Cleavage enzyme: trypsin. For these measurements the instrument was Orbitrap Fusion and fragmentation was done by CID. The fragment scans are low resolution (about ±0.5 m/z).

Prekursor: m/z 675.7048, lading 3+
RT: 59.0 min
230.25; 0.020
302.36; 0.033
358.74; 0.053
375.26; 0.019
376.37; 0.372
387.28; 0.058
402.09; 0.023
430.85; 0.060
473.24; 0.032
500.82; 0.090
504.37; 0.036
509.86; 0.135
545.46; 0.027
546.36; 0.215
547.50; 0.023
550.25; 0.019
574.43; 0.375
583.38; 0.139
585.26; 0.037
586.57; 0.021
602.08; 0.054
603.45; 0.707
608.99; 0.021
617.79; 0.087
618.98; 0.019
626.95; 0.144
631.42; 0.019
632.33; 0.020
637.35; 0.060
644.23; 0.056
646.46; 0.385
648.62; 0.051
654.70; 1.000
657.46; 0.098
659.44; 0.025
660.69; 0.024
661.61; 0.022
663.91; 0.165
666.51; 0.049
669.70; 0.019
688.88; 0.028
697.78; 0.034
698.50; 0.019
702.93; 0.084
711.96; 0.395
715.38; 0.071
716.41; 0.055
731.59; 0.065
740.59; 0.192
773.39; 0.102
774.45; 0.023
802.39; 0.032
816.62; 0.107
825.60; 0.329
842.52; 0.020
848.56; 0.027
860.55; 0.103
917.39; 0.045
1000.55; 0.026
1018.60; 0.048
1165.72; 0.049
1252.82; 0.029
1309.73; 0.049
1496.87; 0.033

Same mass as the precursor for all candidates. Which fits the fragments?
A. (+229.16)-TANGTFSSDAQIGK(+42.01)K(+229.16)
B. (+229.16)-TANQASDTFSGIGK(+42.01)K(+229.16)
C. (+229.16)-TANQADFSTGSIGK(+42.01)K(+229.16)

Answer: B
b and y ions matched in the spectrum: 9 for A, 21 for B and 14 for C.

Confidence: secure, 99%
Labelled peaks:
| m/z | ion |
|---|---|
| 603.45 | y(3) |
| 711.96 | b(12)(2+) |
| 646.46 | b(11)-18(2+) |
| 574.43 | b(9)-18(2+) |
| 376.37 | y(1) |
| 825.60 | b(14)(2+) |
| 546.36 | y(2) |
| 740.59 | b(13)(2+) |
| 626.95 | b(10)(2+) |
| 583.38 | b(9)(2+) |
| 509.86 | b(8)(2+) |
| 816.62 | b(14)-18(2+) |
| 860.55 | y(6) |
| 773.39 | y(5) |
| 500.82 | b(8)-18(2+) |
| 617.79 | b(10)-18(2+) |
| 702.93 | b(12)-18(2+) |
| 715.38 | b(5) |
| 430.85 | y(6)(2+) |
| 387.28 | y(5)(2+) |
| 644.23 | b(4) |
| 1165.72 | b(9) |
| 1309.73 | b(11) |
| 1018.60 | b(8) |
| 917.39 | b(7) |
| 504.37 | y(7)(2+) |
| 302.36 | y(3)(2+) |
| 802.39 | b(6) |
| 1000.55 | b(8)-18 |
| 547.50 | y(2) M+1 |
| 842.52 | y(6)-18 |
| 698.50 | y(4)-18 |